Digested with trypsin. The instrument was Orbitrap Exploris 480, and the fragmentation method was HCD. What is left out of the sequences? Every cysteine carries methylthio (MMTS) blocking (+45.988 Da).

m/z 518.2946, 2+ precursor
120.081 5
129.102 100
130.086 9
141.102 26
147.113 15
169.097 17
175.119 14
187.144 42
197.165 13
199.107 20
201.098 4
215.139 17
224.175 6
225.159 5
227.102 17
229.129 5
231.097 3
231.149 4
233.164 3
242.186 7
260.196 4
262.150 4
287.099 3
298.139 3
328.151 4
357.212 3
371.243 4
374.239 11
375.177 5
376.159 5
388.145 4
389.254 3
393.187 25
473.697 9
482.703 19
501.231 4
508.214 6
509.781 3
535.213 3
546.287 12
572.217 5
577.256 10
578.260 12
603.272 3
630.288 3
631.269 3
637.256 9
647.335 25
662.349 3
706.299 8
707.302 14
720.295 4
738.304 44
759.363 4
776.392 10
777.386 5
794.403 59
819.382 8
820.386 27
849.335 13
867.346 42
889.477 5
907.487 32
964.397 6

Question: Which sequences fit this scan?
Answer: KLFTGDNLK [confident]

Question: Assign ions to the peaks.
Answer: 129.102 y1-H2O, 794.403 y7, 907.487 y8, 647.335 y6, 147.113 y1, 546.287 y5, 374.239 y3, 776.392 b7, 130.086 y1-NH3, 242.186 b2, 224.175 b2-H2O, 225.159 b2-NH3, 120.081 F immonium, 889.477 b8, 759.363 b7-NH3, 260.196 y2, 371.243 b3-H2O, 388.145 internal TGDN, 287.099 internal GDN, 357.212 y3-NH3, 662.349 b6, 509.781 precursor-NH3++, 389.254 b3